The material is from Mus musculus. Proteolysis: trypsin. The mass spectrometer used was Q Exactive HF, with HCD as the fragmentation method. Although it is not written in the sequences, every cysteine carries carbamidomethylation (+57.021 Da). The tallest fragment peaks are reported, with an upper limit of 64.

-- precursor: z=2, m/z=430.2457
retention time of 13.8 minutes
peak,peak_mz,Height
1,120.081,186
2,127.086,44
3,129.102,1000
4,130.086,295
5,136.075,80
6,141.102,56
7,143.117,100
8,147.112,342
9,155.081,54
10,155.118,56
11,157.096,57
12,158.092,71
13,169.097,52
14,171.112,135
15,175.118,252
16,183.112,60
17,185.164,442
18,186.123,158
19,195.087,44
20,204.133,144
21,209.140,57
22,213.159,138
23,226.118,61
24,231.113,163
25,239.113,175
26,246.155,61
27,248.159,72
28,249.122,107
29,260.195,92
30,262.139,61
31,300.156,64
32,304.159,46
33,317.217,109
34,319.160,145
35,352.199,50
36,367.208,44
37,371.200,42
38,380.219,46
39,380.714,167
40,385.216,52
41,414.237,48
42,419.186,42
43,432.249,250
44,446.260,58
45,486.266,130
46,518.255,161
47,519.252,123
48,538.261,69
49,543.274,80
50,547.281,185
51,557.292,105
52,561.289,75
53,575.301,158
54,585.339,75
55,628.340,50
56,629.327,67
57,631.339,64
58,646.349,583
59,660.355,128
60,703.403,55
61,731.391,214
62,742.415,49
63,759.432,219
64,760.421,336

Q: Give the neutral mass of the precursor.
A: Take the m/z, subtract 1.00728, multiply what remains by 2, and you get 858.477 Da.

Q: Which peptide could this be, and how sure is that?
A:
1) KAVELGDK (0.99)

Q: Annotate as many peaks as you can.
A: 129.102 [y1-H2O], 147.112 [y1], 130.086 [y1-NH3], 731.391 [y7], 319.160 [y3], 660.355 [y6], 543.274 [y5-H2O], 561.289 [y5], 262.139 [y2], 183.112 [b2-NH3], 414.237 [y4-H2O]

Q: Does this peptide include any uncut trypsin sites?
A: The enzyme failed to cut after K1, giving a count of 1.

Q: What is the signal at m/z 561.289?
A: The peak at m/z 561.289 is assigned to y5, which represents the last 5 residues (ELGDK), charge 1+.

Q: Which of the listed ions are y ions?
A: y1, y2, y3, y5, y6 and y7.

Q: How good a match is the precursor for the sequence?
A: The calculated value is m/z 430.2478, and the resulting error is -4.9 ppm.